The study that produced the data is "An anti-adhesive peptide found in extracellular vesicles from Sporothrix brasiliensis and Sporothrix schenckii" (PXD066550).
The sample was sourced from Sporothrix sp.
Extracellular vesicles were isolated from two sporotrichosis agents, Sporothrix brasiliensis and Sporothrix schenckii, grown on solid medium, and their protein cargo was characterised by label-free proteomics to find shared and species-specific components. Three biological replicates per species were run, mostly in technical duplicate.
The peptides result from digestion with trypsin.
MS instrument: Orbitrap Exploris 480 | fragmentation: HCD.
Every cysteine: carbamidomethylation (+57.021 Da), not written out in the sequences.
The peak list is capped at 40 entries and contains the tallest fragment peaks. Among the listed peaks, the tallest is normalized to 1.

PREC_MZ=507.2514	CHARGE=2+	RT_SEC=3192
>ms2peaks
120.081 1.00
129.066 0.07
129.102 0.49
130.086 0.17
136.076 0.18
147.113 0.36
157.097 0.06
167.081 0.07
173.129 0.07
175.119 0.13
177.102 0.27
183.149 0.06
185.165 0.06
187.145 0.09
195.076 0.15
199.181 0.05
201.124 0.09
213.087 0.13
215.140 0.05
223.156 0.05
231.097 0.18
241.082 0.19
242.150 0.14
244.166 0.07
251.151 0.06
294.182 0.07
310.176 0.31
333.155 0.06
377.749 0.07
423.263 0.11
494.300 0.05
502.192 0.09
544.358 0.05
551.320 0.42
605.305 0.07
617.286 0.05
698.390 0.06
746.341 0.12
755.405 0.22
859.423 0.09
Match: EEGFGALYK (99%)
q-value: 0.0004
Interpreted peaks: [(120.081, "imm(F)"), (129.066, "int GA"), (129.102, "y1-H2O"), (130.086, "y1-NH3"), (136.076, "imm(Y)"), (147.113, "y1"), (231.097, "a2"), (241.082, "b2-H2O"), (242.150, "int GAL"), (310.176, "y2"), (333.155, "int GFGA"), (423.263, "y3"), (494.300, "y4"), (502.192, "b5-H2O"), (551.320, "y5"), (698.390, "y6"), (755.405, "y7")]